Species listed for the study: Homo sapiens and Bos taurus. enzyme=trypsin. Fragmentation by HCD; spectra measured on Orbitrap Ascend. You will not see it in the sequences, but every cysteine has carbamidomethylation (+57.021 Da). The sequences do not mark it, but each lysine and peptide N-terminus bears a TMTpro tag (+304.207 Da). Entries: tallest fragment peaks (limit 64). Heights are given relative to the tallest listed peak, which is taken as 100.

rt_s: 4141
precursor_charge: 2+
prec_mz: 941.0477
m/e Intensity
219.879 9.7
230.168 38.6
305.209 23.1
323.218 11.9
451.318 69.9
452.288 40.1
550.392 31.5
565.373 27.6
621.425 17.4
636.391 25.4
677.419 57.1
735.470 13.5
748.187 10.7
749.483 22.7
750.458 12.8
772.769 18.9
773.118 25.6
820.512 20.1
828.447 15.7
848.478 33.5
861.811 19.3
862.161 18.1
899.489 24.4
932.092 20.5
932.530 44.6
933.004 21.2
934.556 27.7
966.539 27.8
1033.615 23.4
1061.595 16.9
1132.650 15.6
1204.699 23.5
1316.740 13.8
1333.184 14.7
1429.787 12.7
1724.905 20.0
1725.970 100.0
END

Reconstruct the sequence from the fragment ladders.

At charge 2+, a precursor m/z of 941.0477 gives a neutral mass of 1880.081 Da.

We read the y series from the C-terminus, starting from water plus a proton (19.018):
y1 451.318: +432.300 = K(+304.21)
y3 677.419: +226.101 = possibly E + P (order not shown)
y5 848.478: +171.059 = possibly G + N (order not shown)
y7 1061.595: +213.117 = possibly G + R, or N + V (order not shown)
y8 1132.650: +71.055 = A
MH+ exceeds the last y ion by 748.44, corresponding to residues left unassigned

b ions in order from the N-terminus, measured from a proton (1.007):
b1 452.288: +451.281 = F with the terminal +304.21
b2 565.373: +113.085 = L/I
b3 636.391: +71.018 = A
b4 749.483: +113.092 = L/I
b5 820.512: +71.029 = A
b6 934.556: +114.044 = N
b? 1204.699: +270.143 = possibly N + R (order not shown)
Delta (MH+ - H2O - last b): 658.38 = residues left unassigned

Between the cleavages of b 934.556 and y 848.478, by the precursor mass: 99.06 = V

So far the sequence reads FLALANV<gap 171.059><gap 226.101>K, with masses in place of the unread parts. L is written for L/I.

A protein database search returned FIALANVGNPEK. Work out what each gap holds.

The gap of 171.059 is GN, calculated 171.064.
The gap of 226.101 is PE, calculated 226.095.
Its calculated mass is 1880.102 Da, and the precursor gives 1880.081.

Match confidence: 99%
Fragment annotation: 451.318 [y1]; 677.419 [y3]; 848.478 [y5]; 1061.595 [y7]; 1132.650 [y8]; 1316.740 [y10]; 452.288 [b1]; 565.373 [b2]; 636.391 [b3]; 749.483 [b4]; 820.512 [b5]; 934.556 [b6]; 1204.699 [b9]; 932.530 [precursor-NH3²⁺]